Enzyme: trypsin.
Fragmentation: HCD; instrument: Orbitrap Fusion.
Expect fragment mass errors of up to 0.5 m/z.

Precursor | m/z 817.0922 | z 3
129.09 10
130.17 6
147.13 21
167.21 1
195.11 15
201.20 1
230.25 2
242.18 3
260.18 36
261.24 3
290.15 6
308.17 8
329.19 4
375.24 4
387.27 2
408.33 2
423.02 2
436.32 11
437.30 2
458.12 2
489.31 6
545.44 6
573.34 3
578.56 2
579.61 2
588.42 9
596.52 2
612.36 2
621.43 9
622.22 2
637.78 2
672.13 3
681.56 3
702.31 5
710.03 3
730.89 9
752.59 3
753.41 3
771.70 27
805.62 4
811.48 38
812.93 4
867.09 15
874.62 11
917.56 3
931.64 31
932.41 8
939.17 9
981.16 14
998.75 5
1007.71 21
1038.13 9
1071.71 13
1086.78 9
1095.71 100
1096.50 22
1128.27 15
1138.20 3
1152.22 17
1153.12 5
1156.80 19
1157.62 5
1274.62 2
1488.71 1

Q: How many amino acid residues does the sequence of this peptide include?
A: Peptide length = 22 residues.

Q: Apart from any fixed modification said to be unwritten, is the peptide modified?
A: No modification to report.

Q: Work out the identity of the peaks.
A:
129.09	y_1-H2O
147.13	y_1
195.11	b_2
242.18	y_2-H2O
260.18	y_2
290.15	b_3-H2O
308.17	b_3
375.24	y_3
436.32	b_4
437.30	b_4 isotope
489.31	y_4
573.34	b_5
621.43	b_17+++
681.56	b_12++
702.31	b_6
710.03	b_13++
730.89	b_20+++
752.59	y_20+++
753.41	b_14++
771.70	y_21+++
811.48	precursor-H2O+++
867.09	b_16++
874.62	y_16++
931.64	b_17++
939.17	y_17++
981.16	b_18++
998.75	y_18-H2O++
1007.71	y_18++
1038.13	b_19++
1071.71	y_19++
1086.78	b_20-H2O++
1095.71	b_20++
1128.27	y_20++
1152.22	b_21++
1156.80	y_21++

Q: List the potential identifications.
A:
1) HGLQHEGIFRVSGSQVEVNDIK (prob. 99%)

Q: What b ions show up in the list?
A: b2, b3, b4, b5, b6, b12, b13, b14, b16, b17, b18, b19, b20 and b21.

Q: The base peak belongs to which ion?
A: m/z 1095.71: b_20++, the first 20 residues (HGLQHEGIFRVSGSQVEVND), charge 2+.

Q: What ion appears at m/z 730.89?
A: You are looking at b_20+++ at m/z 730.89, which corresponds to the first 20 residues (HGLQHEGIFRVSGSQVEVND), charge 3+.